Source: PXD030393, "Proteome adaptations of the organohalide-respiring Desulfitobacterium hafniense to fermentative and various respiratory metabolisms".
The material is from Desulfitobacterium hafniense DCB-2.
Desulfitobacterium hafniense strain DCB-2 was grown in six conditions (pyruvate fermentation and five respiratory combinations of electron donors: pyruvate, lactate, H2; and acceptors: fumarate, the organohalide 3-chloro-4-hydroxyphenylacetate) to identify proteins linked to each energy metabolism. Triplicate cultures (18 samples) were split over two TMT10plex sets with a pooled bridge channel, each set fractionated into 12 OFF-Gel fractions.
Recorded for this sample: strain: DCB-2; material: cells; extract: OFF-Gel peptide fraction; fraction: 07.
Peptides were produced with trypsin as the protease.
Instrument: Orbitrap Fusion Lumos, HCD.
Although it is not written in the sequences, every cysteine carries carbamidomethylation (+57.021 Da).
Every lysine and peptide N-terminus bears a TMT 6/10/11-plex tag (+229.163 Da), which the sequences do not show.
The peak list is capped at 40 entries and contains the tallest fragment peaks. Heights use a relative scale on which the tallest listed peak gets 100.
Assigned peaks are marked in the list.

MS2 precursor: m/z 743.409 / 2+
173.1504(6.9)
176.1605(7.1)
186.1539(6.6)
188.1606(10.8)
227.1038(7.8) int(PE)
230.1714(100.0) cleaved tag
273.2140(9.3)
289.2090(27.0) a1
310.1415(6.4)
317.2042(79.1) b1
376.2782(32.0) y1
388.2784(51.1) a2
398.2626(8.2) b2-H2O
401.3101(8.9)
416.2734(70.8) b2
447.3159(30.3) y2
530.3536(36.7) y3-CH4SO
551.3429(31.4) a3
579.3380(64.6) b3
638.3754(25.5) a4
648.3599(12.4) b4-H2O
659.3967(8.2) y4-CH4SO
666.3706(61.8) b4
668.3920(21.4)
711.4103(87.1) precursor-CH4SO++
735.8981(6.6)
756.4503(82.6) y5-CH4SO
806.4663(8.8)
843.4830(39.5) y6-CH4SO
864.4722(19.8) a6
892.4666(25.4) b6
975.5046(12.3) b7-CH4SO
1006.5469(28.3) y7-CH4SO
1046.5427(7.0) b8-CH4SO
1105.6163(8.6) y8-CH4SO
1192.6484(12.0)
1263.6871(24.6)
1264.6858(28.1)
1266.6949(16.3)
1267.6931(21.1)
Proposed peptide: SVYSPEM[Oxidation]AK
How sure: 0.99
Modifications: oxidation on M7
Calculated mass: 1484.7951 Da
Matched intensity: 83%
Specificity: one end was not made by the enzyme
Order not fixed by the main ion series: P5-E6